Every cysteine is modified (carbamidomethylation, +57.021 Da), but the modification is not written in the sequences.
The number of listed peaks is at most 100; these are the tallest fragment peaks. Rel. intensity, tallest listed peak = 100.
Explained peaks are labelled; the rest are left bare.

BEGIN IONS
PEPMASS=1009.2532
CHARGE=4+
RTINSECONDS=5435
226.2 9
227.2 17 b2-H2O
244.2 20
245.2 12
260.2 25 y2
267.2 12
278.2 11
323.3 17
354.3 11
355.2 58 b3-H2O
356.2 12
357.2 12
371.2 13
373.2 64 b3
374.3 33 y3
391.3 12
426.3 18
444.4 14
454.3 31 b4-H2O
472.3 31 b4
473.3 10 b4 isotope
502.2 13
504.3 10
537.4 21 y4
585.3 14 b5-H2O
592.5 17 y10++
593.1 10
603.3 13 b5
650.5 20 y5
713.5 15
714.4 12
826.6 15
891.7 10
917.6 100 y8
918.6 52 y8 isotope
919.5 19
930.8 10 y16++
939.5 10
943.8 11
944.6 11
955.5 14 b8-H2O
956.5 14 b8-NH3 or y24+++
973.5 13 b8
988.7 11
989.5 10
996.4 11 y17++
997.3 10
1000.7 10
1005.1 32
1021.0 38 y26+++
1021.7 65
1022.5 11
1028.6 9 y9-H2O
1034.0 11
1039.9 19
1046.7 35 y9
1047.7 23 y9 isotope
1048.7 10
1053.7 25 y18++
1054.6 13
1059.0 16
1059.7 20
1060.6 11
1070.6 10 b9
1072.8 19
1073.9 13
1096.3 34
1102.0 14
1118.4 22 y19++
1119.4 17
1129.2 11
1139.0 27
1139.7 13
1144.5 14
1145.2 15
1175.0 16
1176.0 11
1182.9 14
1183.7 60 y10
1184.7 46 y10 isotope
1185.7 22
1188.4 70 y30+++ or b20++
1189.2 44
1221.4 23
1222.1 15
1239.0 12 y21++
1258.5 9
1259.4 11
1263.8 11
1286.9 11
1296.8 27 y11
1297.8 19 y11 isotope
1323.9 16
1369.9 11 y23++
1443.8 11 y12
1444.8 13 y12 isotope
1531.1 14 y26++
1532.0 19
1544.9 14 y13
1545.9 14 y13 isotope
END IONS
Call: EDQVMQQNPPKFDKIEDMAMLTFLHEPAVLYNLK selected as M+1 (0.65) / another sequence or form (0.35)

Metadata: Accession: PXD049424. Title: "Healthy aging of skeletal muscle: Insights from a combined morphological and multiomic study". Biological source: Homo sapiens. Recorded for this sample: material: skeletal muscle biopsy; clinical group: healthy (no neuromuscular disorder); extract: whole tissue protein lysate, tryptic digest. Proteolysis: trypsin. The fragmentation method was HCD, and the measurements were made on Orbitrap Fusion Lumos. Fragment tolerance: 0.5 m/z.